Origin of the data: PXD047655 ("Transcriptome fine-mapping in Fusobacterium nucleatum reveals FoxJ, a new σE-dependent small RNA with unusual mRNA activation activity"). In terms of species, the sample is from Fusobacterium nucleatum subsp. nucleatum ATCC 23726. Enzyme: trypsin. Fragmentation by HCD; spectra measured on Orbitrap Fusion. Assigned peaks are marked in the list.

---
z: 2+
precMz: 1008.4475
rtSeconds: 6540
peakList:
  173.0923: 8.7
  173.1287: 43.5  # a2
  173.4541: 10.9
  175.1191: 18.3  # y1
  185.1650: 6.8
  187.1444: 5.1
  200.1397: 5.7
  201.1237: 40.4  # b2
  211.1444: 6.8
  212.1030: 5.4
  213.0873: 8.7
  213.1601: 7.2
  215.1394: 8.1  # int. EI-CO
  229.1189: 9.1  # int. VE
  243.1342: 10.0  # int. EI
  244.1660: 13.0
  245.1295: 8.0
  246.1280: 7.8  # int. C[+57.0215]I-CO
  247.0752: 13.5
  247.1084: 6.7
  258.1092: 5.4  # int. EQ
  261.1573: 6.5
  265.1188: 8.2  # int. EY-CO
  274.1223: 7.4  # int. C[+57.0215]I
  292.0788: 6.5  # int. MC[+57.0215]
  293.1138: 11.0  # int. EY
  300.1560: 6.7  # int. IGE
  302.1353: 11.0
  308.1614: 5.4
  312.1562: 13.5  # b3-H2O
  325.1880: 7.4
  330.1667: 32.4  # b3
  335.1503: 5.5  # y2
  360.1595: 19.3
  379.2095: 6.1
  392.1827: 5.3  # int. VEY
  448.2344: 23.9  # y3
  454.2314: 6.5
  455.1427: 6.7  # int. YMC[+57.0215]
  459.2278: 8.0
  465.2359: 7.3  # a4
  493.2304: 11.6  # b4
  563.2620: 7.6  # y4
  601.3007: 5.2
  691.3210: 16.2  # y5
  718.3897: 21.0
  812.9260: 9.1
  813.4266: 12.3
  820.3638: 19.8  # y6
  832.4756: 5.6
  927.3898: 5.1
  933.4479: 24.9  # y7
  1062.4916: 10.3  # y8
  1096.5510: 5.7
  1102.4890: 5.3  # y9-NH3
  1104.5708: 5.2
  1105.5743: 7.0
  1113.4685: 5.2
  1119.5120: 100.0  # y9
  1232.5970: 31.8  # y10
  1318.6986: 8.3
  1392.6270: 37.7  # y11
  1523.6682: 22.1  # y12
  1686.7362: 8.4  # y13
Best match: TVEYMC[+57.0215]IGEIEQDLC[+57.0215]R [99%]
Modifications: carbamidomethylation on C6 and carbamidomethylation on C15; Molecular formula: C83H134N22O30S3; Theoretical neutral mass: 2014.8798 Da; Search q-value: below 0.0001